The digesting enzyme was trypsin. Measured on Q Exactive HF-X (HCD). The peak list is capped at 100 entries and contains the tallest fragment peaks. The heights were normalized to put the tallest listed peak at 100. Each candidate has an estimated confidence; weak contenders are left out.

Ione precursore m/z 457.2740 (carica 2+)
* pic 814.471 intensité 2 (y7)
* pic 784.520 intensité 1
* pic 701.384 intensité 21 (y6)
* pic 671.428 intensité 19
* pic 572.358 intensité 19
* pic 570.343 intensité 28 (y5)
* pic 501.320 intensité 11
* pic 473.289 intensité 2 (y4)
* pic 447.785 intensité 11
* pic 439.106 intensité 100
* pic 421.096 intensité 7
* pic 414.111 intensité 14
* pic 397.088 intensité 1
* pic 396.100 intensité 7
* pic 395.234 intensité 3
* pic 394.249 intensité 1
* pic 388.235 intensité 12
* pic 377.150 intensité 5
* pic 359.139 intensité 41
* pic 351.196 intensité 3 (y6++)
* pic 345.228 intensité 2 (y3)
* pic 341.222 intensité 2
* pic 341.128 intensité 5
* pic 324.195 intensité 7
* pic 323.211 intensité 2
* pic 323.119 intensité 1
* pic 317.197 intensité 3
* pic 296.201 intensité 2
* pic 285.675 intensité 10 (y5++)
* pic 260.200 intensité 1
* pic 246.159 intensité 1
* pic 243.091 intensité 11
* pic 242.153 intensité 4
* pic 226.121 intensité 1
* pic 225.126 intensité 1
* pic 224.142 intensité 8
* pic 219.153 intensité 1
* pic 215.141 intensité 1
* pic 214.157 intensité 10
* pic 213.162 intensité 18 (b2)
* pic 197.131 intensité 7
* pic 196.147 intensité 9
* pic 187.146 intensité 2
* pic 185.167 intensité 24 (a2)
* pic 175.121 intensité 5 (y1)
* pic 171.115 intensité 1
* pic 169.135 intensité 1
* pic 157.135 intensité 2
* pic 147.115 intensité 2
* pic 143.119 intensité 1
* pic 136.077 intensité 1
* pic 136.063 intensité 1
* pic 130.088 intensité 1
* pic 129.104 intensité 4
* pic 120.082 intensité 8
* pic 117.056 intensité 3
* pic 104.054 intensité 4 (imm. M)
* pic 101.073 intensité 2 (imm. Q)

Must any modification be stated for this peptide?
No modifications to list.

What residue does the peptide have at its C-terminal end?
R (arginine).

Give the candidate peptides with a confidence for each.
VIMPQGLR (99%)

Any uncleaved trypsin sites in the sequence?
No missed cleavages.

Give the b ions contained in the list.
b2.

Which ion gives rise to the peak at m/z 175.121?
The ion at m/z 175.121 is y1, corresponding to the last residue (R), charge 1+.

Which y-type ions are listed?
y1, y3, y4, y5, y6 and y7.